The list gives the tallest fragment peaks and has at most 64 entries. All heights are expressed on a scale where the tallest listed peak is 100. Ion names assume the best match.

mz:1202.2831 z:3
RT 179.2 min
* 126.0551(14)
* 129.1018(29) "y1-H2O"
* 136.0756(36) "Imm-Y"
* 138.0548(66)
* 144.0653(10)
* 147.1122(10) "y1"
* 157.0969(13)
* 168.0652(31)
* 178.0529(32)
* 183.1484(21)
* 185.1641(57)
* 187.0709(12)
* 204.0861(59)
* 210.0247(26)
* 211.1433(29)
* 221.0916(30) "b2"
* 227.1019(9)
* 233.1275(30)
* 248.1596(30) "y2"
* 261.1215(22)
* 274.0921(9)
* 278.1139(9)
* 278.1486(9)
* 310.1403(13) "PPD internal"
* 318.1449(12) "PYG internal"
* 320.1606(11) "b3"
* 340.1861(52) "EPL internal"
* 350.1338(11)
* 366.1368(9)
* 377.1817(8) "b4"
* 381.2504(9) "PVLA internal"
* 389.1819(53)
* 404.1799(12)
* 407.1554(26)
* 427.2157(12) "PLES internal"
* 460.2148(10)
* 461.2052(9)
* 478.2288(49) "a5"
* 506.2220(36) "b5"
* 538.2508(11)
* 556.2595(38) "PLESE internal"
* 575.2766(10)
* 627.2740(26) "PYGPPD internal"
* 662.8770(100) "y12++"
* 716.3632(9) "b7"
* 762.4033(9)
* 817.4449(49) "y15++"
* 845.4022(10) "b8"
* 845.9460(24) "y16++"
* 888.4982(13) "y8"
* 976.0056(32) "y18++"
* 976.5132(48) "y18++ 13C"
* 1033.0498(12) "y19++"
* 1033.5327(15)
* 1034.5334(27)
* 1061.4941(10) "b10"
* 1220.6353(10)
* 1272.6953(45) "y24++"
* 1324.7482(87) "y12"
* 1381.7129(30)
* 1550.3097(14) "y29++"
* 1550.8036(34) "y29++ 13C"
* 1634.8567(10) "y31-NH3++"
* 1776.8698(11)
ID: YGVGEPLESEPVLAVNPYGPPDPPKNPEVTTITK (prob. 0.90)
PTMs: none
Molecular formula: C164H254N38O53
Mass error: -2.0 ppm
Backbone bonds with an ion: 15 of 33
Protein: Titin (TTN, Q8WZ42)
Species: Homo sapiens
Neutral mass: 3603.827 Da
Stretches of unproven order: Y1-G2, P6-L7, S9-E10, P11-V15, P17-Y18, P20-D22, P23-N26, P27-I32

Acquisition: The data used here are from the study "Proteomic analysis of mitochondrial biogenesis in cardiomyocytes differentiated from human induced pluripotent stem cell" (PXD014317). Species listed for the study: Homo sapiens and Mus musculus. Sample details: material: iPSC-derived cardiomyocytes; time: day 105 of differentiation; extract: mitochondria-enriched protein extract. Protease for the digest: trypsin. Measurements were performed with Q Exactive as the instrument.